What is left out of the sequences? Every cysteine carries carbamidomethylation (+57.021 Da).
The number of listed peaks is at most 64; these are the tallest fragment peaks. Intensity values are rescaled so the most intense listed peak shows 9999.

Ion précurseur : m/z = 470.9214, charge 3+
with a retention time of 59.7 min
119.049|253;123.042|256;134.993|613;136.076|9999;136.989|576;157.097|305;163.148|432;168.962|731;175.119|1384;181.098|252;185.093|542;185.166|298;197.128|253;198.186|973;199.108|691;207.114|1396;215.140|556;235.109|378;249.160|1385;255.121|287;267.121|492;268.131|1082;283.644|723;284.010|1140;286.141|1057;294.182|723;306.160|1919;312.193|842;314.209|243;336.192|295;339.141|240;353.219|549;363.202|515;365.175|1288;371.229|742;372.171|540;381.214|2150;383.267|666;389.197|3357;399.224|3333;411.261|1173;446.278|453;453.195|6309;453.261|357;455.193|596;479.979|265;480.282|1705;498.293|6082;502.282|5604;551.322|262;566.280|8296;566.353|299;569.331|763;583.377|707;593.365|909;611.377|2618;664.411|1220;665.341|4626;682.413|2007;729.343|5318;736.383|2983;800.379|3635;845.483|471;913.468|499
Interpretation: SPTLVIAYLM(+15.99)MR, probability 0.98
Mods: oxidation on M10; Elemental formula: C63H107N15O17S2; Calculated mass: 1409.7411 Da; Precursor mass error: +0.9 ppm; Explained intensity: 86%; Backbone bonds with an ion: 10 of 11; Protein match: Dual specificity protein phosphatase 3 (DUSP3, P51452); Species: Homo sapiens; Measured neutral mass: 1409.742 Da; Order not fixed by the main ion series: S1-P2
Peak annotations:
119.049|253 "?";123.042|256 "?";134.993|613 "?";136.076|9999 "imm(Y)";136.989|576 "?";157.097|305 "a2";163.148|432 "?";168.962|731 "?";175.119|1384 "y1";181.098|252 "internal PT-H2O";185.093|542 "b2";185.166|298 "?";197.128|253 "internal TL-H2O";198.186|973 "?";199.108|691 "internal PT";207.114|1396 "internal AY-CO";215.140|556 "internal TL";235.109|378 "internal AY";249.160|1385 "?";255.121|287 "?";267.121|492 "?";268.131|1082 "b3-H2O";283.644|723 "y4 2+";284.010|1140 "?";286.141|1057 "b3";294.182|723 "internal PTL-H2O";306.160|1919 "y2";312.193|842 "internal PTL";314.209|243 "internal TLV";336.192|295 "?";339.141|240 "?";353.219|549 "?";363.202|515 "?";365.175|1288 "y5 2+";371.229|742 "a4";372.171|540 "?";381.214|2150 "b4-H2O";383.267|666 "?";389.197|3357 "y3-CH4SO";399.224|3333 "b4";411.261|1173 "internal PTLV";446.278|453 "?";453.195|6309 "y3";453.261|357 "?";455.193|596 "?";479.979|265 "?";480.282|1705 "b5-H2O";498.293|6082 "b5";502.282|5604 "y4-CH4SO";551.322|262 "?";566.280|8296 "y4";566.353|299 "?";569.331|763 "?";583.377|707 "?";593.365|909 "b6-H2O";611.377|2618 "b6";664.411|1220 "b7-H2O";665.341|4626 "y5-CH4SO";682.413|2007 "b7";729.343|5318 "y5";736.383|2983 "y6-CH4SO";800.379|3635 "y6";845.483|471 "b8";913.468|499 "y7"

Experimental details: The biological source of the sample is Homo sapiens. Protease used: trypsin. Fragmentation: HCD.